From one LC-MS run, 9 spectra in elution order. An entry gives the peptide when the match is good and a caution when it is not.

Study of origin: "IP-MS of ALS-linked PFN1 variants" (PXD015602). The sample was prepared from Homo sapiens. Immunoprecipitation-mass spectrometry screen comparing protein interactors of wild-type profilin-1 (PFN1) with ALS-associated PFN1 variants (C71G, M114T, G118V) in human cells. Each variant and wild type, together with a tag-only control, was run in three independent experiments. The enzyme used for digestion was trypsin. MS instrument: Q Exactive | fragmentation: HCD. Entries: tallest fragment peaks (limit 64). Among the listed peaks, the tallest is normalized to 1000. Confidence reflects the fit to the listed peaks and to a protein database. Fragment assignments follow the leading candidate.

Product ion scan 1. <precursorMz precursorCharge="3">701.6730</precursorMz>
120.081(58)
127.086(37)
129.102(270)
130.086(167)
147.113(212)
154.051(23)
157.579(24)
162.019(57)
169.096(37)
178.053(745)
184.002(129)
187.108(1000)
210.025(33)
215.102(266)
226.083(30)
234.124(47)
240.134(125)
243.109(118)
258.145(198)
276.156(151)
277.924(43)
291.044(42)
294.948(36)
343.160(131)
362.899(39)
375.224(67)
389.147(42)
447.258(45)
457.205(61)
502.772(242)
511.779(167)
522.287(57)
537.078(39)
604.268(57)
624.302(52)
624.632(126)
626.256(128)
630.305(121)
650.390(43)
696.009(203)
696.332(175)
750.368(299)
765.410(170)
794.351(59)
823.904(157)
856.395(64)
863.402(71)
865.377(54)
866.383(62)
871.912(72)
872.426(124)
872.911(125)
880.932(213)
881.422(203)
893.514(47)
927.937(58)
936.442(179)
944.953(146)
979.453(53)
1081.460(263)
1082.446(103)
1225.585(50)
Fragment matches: no assignments
Interpretation: unidentified

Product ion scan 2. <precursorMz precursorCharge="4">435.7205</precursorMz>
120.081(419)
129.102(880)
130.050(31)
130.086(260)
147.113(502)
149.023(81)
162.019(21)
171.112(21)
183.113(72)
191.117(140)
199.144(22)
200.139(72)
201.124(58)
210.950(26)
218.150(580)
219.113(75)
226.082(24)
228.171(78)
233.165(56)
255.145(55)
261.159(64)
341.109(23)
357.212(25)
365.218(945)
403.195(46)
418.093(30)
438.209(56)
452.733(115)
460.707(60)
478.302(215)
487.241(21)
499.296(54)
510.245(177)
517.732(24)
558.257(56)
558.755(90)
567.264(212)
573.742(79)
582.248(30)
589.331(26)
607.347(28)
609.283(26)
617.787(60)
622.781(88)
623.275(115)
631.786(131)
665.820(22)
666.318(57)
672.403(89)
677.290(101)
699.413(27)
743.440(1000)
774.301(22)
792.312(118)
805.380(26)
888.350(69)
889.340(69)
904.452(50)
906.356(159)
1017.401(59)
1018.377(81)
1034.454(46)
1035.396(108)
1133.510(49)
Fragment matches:
147.113 → y1
218.150 → y2
365.218 → y3
183.113 → y3++
478.302 → y4
607.347 → y5
228.171 → b2
357.212 → b3
904.452 → b7
452.733 → b7++
510.245 → b8++
567.264 → b9++
631.786 → b10++
129.102 → y1-H2O
130.086 → y1-NH3
200.139 → y2-H2O
201.124 → y2-NH3
589.331 → y5-H2O
558.257 → b9-H2O++
558.755 → b9-NH3++
622.781 → b10-H2O++
623.275 → b10-NH3++
191.117 → int FA-CO
219.113 → int FA
233.165 → int LF-CO
261.159 → int LF
120.081 → immonium F
Interpretation: VKEDRFEN(deam)NELFAK, 90%; VKEDRFENN(deam)ELFAK, 5%
Calculated monoisotopic mass: 1738.8526 Da
Share of listed intensity explained: 66%

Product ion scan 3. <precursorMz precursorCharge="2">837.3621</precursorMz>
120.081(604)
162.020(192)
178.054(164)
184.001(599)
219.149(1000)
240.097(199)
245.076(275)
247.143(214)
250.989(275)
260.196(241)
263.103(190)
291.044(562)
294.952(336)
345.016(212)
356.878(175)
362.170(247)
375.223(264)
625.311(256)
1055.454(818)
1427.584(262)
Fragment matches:
260.196 → y2
375.223 → y3
625.311 → y5
1055.454 → y9
1427.584 → y12
247.143 → b2
362.170 → b3
219.149 → a2
245.076 → int DE
263.103 → int FD
120.081 → immonium F
Interpretation: VFDEQGEEDSYDLK, 90%
Calculated monoisotopic mass: 1672.7104 Da
Share of listed intensity explained: 62%

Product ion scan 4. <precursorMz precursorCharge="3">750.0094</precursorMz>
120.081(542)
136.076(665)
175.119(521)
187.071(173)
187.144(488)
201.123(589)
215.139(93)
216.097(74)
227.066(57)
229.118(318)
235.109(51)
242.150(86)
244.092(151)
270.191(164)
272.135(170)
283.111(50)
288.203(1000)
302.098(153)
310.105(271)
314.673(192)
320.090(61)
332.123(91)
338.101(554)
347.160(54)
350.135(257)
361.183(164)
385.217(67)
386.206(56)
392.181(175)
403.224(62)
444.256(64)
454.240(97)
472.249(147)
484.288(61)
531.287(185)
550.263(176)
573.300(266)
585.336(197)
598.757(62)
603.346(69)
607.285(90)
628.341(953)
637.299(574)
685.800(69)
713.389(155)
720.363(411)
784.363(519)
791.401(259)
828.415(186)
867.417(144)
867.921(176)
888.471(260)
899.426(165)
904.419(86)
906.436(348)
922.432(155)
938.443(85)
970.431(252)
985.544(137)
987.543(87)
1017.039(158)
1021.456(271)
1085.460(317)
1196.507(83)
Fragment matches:
175.119 → y1
288.203 → y2
403.224 → y3
550.263 → y4
637.299 → y5
784.363 → y6
970.431 → y8
1085.460 → y9
899.426 → y15++
338.101 → b3
607.285 → b5
922.432 → b8
270.191 → y2-H2O
385.217 → y3-H2O
386.206 → y3-NH3
573.300 → y5-CH4SO
720.363 → y6-CH4SO
906.436 → y8-CH4SO
1021.456 → y9-CH4SO
320.090 → b3-H2O
904.419 → b8-H2O
310.105 → a3
302.098 → int DGE
472.249 → int IRDS
484.288 → int VIRD
120.081 → immonium F
Interpretation: C(triox)SVIRDSLLQDGEFSM(ox)DLR, 85%
Calculated monoisotopic mass: 2247.0147 Da
Share of listed intensity explained: 50%

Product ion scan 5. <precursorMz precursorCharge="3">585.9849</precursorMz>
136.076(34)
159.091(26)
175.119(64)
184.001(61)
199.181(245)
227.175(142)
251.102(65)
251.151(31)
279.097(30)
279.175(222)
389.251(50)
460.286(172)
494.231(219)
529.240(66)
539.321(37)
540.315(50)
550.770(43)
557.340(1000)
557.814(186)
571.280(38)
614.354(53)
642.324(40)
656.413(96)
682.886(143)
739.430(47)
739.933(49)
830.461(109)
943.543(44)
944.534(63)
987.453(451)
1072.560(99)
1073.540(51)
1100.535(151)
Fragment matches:
175.119 → y1
389.251 → y3
460.286 → y4
557.340 → y5
279.175 → y5++
656.413 → y6
557.814 → y10++
614.354 → y11++
682.886 → y12++
739.430 → y13++
279.097 → b2
529.240 → b4
642.324 → b5
987.453 → b8
494.231 → b8++
1100.535 → b9
550.770 → b9++
540.315 → y5-NH3
251.102 → a2
251.151 → int LH
136.076 → immonium Y
739.933 → y13++ M+1
Interpretation: DYLHLPPEIVPATLR plus a sodium ion in place of a proton (+21.982 Da), site not determined, 90%

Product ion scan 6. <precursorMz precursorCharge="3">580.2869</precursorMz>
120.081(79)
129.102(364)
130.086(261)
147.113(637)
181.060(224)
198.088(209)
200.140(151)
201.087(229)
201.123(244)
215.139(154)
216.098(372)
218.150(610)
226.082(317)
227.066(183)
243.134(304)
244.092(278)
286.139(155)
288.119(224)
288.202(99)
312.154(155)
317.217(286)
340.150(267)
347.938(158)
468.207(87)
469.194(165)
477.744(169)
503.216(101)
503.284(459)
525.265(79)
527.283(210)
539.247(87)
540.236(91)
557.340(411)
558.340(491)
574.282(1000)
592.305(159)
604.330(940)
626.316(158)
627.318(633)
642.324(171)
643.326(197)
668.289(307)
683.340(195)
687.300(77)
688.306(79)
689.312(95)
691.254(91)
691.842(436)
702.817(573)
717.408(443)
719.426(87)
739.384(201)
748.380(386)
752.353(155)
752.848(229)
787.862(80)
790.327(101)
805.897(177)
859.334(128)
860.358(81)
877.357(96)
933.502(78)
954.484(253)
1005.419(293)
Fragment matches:
147.113 → y1
218.150 → y2
317.217 → y3
525.265 → y5
626.316 → y6
739.384 → y7
954.484 → y9
477.744 → y9++
527.283 → y10++
627.318 → y12++
691.842 → y13++
748.380 → y14++
805.897 → y15++
244.092 → b2
129.102 → y1-H2O
130.086 → y1-NH3
200.140 → y2-H2O
201.123 → y2-NH3
226.082 → b2-H2O
227.066 → b2-NH3
340.150 → b3-NH3
468.207 → b4-H2O
469.194 → b4-NH3
539.247 → b5-H2O
540.236 → b5-NH3
668.289 → b6-H2O
216.098 → a2
574.282 → p-H2O+++
201.087 → int EA
215.139 → int LT
243.134 → int LE
Interpretation: QDLEAEVSQLTGEVAK with a sodium ion in place of a proton (+21.982 Da); the site is not settled, 90%

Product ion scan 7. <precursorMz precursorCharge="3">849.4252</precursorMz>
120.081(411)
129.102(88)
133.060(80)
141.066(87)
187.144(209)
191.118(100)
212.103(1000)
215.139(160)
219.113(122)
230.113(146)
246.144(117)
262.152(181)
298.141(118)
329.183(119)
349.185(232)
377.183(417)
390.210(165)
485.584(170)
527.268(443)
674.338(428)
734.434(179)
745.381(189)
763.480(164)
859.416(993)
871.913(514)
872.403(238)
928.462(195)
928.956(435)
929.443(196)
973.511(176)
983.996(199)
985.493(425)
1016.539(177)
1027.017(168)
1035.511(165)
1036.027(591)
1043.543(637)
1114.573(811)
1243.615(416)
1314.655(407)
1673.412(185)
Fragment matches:
262.152 → y2
390.210 → y3
527.268 → y4
674.338 → y5
745.381 → y6
859.416 → y7
1043.543 → y9
1114.573 → y10
1243.615 → y11
1314.655 → y12
872.403 → y16++
928.956 → y17++
985.493 → y18++
1036.027 → y19++
230.113 → b3
377.183 → b4
1027.017 → y19-H2O++
141.066 → b2-H2O
212.103 → b3-H2O
349.185 → a4
187.144 → int TL-CO
191.118 → int AF-CO
215.139 → int TL
219.113 → int AF
120.081 → immonium F
Interpretation: GTAFVTLLN(deam)GEQAEAAINAFHQSR, 80%

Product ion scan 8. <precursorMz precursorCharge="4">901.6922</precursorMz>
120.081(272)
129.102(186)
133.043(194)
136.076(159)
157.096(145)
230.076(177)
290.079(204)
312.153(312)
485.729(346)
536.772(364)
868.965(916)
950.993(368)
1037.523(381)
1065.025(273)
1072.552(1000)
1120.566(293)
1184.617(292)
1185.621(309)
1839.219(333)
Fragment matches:
1037.523 → y9
1184.617 → y10
868.965 → y15++
1065.025 → y18++
1072.552 → b9
536.772 → b9++
1185.621 → b10
129.102 → y1-H2O
1120.566 → y19-H2O++
230.076 → int ND
290.079 → int C(cam)E
312.153 → int PDV
120.081 → immonium F
133.043 → immonium C(cam)
136.076 → immonium Y
Interpretation: M(ox)TLLHFLAELC(cam)ENDYPDVLKFPDELAHVEK at M+1, 55%

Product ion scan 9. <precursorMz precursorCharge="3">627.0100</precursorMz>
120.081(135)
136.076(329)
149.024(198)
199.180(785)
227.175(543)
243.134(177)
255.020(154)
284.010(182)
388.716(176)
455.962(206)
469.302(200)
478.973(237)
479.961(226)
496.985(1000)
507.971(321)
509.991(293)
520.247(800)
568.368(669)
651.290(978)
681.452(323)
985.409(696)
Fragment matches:
520.247 → y5
651.290 → y6
985.409 → y9
227.175 → b2
469.302 → b4
568.368 → b5
681.452 → b6
199.180 → a2
243.134 → int LE
136.076 → immonium Y
Interpretation: LLELVLLVGNYMNSGSR at M+1, 90%
Calculated monoisotopic mass: 1877.0081 Da
Share of listed intensity explained: 64%